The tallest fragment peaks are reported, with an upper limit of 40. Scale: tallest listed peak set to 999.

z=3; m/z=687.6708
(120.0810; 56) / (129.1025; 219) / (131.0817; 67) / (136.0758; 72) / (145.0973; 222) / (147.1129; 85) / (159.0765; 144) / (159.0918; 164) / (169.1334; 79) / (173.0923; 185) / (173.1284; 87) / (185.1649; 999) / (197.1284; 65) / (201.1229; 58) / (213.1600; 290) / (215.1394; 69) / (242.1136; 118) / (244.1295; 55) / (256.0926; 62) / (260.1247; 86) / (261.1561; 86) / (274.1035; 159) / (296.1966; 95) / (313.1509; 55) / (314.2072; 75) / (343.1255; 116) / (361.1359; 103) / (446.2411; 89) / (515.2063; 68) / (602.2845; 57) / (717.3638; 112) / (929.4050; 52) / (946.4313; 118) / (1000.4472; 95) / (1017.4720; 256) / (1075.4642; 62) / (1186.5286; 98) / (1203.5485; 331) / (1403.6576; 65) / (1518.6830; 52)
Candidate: VITASADSIWANDRDANNK
Estimated probability: 99%
Modified residues: none
Calculated monoisotopic mass: 2059.9923 Da
Mass error: -0.8 ppm
Ions assigned: 185.1649 (a2); 1203.5485 (y10); 213.1600 (b2); 1017.4720 (y9); 145.0973 (int(TA-CO)); 129.1025 (y1-H2O); 173.0923 (int(TA)); 159.0918 (immonium W); 274.1035 (int(SAD)); 159.0765 (int(AS)); 946.4313 (y8); 242.1136 (int(TAS-H2O)); 717.3638 (y6); 361.1359 (int(SADS)); 1186.5286 (y10-NH3); 296.1966 (b3-H2O); 1000.4472 (y9-NH3); 446.2411 (y4); 173.1284 (int(SI-CO)); 261.1561 (y2); 260.1247 (int(TAS)); 147.1129 (y1); 314.2072 (b3); 215.1394 (int(IT)); 131.0817 (y2(2+)); 197.1284 (int(IT-H2O)); 1403.6576 (y12); 256.0926 (int(SAD-H2O)); 201.1229 (int(SI)); 602.2845 (y10(2+)); 244.1295 (y2-NH3); 1518.6830 (y13); 929.4050 (y8-NH3)

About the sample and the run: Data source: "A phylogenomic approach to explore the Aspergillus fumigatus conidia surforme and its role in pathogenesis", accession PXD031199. Sample conditions: material: conidial surface peptides (trypsin shaving); medium: potato dextrose agar. Digestion: trypsin. Acquisition was done on Q Exactive HF.